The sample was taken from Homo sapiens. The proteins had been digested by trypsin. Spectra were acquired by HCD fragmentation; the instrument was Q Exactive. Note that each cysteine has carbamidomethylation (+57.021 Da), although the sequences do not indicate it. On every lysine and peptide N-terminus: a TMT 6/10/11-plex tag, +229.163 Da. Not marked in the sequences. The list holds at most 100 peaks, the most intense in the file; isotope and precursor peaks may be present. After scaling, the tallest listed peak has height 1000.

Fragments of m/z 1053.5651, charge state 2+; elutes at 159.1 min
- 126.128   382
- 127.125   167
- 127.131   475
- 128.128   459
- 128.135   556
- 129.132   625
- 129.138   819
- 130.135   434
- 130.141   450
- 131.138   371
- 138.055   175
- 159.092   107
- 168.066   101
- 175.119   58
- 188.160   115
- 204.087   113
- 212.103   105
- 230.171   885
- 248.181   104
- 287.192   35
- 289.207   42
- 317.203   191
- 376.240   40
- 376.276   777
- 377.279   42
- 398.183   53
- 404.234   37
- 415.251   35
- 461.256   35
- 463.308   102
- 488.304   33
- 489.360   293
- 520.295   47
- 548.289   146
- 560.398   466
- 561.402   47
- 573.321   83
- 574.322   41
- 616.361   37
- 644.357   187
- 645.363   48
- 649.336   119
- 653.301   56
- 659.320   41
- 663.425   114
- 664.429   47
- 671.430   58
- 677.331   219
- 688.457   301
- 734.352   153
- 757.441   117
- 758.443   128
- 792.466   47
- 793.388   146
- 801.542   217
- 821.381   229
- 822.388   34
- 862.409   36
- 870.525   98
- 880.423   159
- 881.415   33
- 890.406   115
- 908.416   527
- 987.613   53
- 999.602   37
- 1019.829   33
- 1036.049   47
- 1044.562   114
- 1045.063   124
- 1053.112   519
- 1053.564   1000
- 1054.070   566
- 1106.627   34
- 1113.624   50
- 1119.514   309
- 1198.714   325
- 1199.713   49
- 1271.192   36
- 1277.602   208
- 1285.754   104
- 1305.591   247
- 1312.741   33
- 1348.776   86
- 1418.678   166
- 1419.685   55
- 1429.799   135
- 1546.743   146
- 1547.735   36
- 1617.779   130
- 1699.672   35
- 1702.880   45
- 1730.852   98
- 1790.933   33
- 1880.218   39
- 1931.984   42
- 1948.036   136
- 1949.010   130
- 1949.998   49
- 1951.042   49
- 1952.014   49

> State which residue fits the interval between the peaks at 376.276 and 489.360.
Here the gap is 113.084, a match for leucine or isoleucine (L/I) with its residue mass of 113.084.

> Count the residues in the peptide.
The peptide has 16 residues.

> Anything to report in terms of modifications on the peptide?
No reportable modification.

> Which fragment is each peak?
376.276 y1, 489.360 y2, 560.398 y3, 688.457 y4, 801.542 y5, 987.613 y6, 1198.714 y8, 1285.754 y9, 1429.799 y11, 317.203 b1, 404.234 b2, 461.256 b3, 548.289 b4, 677.331 b5, 734.352 b6, 821.381 b7, 908.416 b8, 1119.514 b10, 1305.591 b11, 1418.678 b12, 1546.743 b13, 1617.779 b14, 1730.852 b15, 671.430 y4-NH3, 659.320 b5-H2O, 890.406 b8-H2O, 289.207 a1, 376.240 a2, 520.295 a4, 649.336 a5, 793.388 a7, 880.423 a8, 1277.602 a11, 1044.562 parent-H2O++, 1053.564 parent++, 212.103 internal-PN, 398.183 internal-PNW, 159.092 imm(W), 230.171 whole tag, 126.128 tag reporter, 127.125 tag reporter, 127.131 tag reporter, 128.128 tag reporter, 128.135 tag reporter, 129.132 tag reporter, 129.138 tag reporter, 130.135 tag reporter, 130.141 tag reporter, 131.138 tag reporter, 377.279 y1 M+1, 561.402 y3 M+1, 822.388 b7 M+1, 1045.063 parent-H2O++ M+1, 1054.070 parent++ M+1, 1199.713 y8 M+1, 1419.685 b12 M+1, 1547.735 b13 M+1

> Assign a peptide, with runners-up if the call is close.
1. SSGSEGSSPNWLQALK, probability 0.99

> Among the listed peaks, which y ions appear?
y1, y2, y3, y4, y5, y6, y8, y9 and y11.